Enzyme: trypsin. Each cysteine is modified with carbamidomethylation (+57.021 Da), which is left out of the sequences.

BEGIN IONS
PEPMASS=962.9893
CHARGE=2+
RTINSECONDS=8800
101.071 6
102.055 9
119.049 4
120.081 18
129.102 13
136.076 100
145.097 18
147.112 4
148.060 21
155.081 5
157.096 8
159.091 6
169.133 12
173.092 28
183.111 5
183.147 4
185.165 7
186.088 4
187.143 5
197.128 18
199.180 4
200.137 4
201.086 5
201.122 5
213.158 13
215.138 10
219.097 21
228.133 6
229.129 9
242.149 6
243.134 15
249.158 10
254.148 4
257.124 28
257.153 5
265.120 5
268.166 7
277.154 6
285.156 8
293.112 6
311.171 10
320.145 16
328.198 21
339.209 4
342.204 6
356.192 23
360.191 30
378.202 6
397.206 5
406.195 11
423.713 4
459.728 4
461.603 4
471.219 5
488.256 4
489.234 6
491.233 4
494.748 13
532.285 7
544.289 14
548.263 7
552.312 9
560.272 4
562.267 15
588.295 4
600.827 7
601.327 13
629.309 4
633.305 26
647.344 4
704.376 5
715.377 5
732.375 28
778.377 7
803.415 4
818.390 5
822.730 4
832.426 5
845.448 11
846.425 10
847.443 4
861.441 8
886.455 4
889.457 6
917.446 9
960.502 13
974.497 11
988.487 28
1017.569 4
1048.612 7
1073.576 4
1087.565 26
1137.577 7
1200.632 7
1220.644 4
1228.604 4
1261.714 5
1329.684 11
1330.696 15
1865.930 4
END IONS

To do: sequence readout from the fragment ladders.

The precursor has m/z 962.9893 and charge 2+, which gives a neutral mass of 1923.964 Da.

y series, C-terminal end first, starting from the mass of water plus a proton (19.018):
y1 148.060: +129.042 = E
y2 219.097: +71.037 = A
y3 320.145: +101.048 = T
Step from the final y ion to the whole peptide (MH+): 1604.83 = a stretch of undetermined residues

b series | from N-terminus | start H+ (1.007):
b(n) 157.096: +156.089 = maybe R, or G + V; order not shown
b(n) 228.133: +71.037 = A
b(n) 285.156: +57.023 = G
b(n) 356.192: +71.036 = A
b(n) 552.312: +196.120 = maybe P + V; order not shown
b(n) 715.377: +163.065 = Y
b(n) 846.425: +131.048 = M
b(n) 917.446: +71.021 = A
b(n) 988.487: +71.041 = A
b(n) 1087.565: +99.078 = V
b(n) 1200.632: +113.067 = L/I
b(n) 1329.684: +129.052 = E

From b 1329.684, y 320.145 and the neutral mass: 276.15 = maybe L/I + Y; order not shown

The steps fix (156.089 Da)AGA(196.120 Da)YMAAVLE(276.15 Da)TAE, where a mass stands for residues that they leave open. Read L as L or I.

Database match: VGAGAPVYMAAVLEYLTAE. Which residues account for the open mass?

- VG: calculated 156.090, observed 156.089
- PV: calculated 196.121, observed 196.120
- YL: calculated 276.147, observed 276.15
Whole peptide: calculated 1923.965 Da, measured 1923.964.

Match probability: 0.99
Marked peaks:
mz,ion
148.060,y1 +E
219.097,y2 +A
320.145,y3 +T
157.096,b2 +VG
228.133,b3 +A
285.156,b4 +G
356.192,b5 +A
552.312,b7 +PV
715.377,b8 +Y
846.425,b9 +M
917.446,b10 +A
988.487,b11 +A
1087.565,b12 +V
1200.632,b13 +L
1329.684,b14 +E
201.086,y2-H2O
129.102,a2
200.137,a3
328.198,a5
889.457,a10
960.502,a11
186.088,int GAG
242.149,int AAV
257.124,int GAGA
268.166,int APV
342.204,int VLE
360.191,int PVY
378.202,int YLT
406.195,int LEY
491.233,int PVYM
562.267,int PVYMA
633.305,int PVYMAA
102.055,Imm-E
136.076,Imm-Y
1330.696,b14+i